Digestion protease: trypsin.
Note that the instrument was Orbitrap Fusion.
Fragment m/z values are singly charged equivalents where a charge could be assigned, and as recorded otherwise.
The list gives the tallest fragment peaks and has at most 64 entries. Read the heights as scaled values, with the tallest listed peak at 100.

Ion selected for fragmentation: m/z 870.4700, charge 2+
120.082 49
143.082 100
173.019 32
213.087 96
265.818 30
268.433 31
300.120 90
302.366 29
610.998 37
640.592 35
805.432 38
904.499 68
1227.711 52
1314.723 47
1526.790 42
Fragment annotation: [(805.432, "y7"), (904.499, "y8"), (1227.711, "y11"), (1314.723, "y12"), (143.082, "b2"), (300.120, "internal PDS")]
Top hit: AAAPDSPLIVNGLSTWK
Posterior probability: 90%
Molecular formula: C79H126N20O24
Calculated mass: 1738.9254 Da
Precursor error: +0.0 ppm
Explained intensity: 51%
Backbone bonds with an ion: 5 of 16
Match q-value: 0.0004
Observed mass: 1738.925 Da